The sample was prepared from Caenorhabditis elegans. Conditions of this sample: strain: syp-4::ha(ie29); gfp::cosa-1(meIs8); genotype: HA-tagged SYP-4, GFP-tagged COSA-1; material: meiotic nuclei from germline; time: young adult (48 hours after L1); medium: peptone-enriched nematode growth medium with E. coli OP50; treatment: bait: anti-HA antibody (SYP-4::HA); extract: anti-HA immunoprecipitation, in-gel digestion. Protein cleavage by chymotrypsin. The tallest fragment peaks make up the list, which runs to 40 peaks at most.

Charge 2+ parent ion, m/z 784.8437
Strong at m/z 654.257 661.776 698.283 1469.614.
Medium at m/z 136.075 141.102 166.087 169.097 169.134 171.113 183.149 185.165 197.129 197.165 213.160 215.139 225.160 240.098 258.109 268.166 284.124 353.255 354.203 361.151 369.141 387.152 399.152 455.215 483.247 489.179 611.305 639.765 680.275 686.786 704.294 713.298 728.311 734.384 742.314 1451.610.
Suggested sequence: VPADDLTDPAPATTF and a calcium ion in place of two protons (+37.947 Da), position not fixed by the fragments - weak
Measured neutral mass: 1567.673 Da
Ion assignments: y14 at 1469.614, b3 at 268.166, int PADD at 399.152, b2 at 197.129, b6 at 611.305, int PAD at 284.124, a2 at 169.134, y14-18 at 1451.610, y1 at 166.087